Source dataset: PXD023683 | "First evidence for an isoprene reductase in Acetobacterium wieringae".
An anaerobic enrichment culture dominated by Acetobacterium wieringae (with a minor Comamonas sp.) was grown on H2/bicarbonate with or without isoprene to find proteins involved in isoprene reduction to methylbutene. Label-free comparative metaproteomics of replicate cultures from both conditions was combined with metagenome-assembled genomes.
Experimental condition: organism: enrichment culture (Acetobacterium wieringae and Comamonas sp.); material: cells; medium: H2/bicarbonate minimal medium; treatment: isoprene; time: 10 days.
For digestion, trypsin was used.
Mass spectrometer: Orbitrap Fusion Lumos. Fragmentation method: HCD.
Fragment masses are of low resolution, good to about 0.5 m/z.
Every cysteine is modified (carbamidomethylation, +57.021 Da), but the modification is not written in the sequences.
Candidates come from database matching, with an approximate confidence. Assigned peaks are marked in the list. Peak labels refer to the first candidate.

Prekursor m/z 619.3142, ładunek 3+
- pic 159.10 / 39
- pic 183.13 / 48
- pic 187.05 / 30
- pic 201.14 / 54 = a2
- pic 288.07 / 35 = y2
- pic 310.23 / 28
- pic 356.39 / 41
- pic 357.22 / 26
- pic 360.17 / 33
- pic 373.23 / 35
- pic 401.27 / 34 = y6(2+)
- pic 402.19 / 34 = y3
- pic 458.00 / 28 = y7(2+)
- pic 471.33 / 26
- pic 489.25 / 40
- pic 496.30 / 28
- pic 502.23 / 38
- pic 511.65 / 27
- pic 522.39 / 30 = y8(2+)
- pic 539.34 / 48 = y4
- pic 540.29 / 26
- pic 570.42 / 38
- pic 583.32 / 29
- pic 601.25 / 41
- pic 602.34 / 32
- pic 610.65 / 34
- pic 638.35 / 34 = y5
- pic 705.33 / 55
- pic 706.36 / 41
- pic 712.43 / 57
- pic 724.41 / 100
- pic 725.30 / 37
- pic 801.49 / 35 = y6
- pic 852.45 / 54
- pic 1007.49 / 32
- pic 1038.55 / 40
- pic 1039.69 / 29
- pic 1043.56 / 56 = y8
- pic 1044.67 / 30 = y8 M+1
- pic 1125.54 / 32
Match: EVNENNIEIYVHNLR
Match probability: 0.99
Also possible: none close
Modified residues: none
Precursor mass error: -0.9 ppm
Intensity explained: 27%
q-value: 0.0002
Observed mass: 1854.921 Da